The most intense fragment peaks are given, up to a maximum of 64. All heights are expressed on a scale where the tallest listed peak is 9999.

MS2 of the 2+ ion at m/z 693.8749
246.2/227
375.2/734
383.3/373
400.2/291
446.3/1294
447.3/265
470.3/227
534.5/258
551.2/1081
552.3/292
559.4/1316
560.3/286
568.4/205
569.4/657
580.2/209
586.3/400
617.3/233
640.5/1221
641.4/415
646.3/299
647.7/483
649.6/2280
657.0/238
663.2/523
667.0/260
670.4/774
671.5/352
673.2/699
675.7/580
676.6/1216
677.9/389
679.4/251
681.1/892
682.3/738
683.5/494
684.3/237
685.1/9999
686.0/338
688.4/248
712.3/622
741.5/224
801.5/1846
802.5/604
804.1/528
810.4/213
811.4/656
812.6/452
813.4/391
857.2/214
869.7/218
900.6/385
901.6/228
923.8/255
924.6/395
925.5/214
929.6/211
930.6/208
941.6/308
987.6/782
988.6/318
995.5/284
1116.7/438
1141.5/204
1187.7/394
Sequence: QAAESVLELAERA, probability 0.99
Error: +14.5 ppm
Bond coverage: 10 of 12
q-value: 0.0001
Order taken from the database: Q1-A2, A3-E4
Assignments: 685.1 = p-H2O^2 | 649.6 = b12^2 | 801.5 = y7 | 559.4 = y5 | 446.3 = y4 | 640.5 = b12-H2O^2 | 987.6 = y9 | 670.4 = y6-H2O | 375.2 = y3 | 811.4 = b8-NH3 | 802.5 = y7 iso1 | 586.3 = b6 | 1187.7 = y11 | 900.6 = y8 | 383.3 = b4-NH3 | 988.6 = y9 iso1 | 941.6 = b9 | 400.2 = b4 | 560.3 = y5 iso1 | 995.5 = b10-NH3 | 447.3 = y4 iso1 | 688.4 = y6 | 901.6 = y8 iso1 | 246.2 = y2 | 470.3 = b5-NH3 | 810.4 = b8-H2O | 568.4 = b6-H2O | 1141.5 = b11

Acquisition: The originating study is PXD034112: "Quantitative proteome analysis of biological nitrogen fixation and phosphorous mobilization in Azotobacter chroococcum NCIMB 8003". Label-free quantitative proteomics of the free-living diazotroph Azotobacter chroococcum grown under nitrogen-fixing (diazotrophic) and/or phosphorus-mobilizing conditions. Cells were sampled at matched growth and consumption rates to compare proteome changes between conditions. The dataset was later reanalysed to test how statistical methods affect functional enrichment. The sample: organism: Azotobacter chroococcum; strain: NCIMB 8003; material: cells. For digestion, trypsin was used. Peptides were fragmented with CID and the spectra were recorded on Orbitrap Fusion. Fragments were measured at unit resolution, so match them within 0.5 m/z.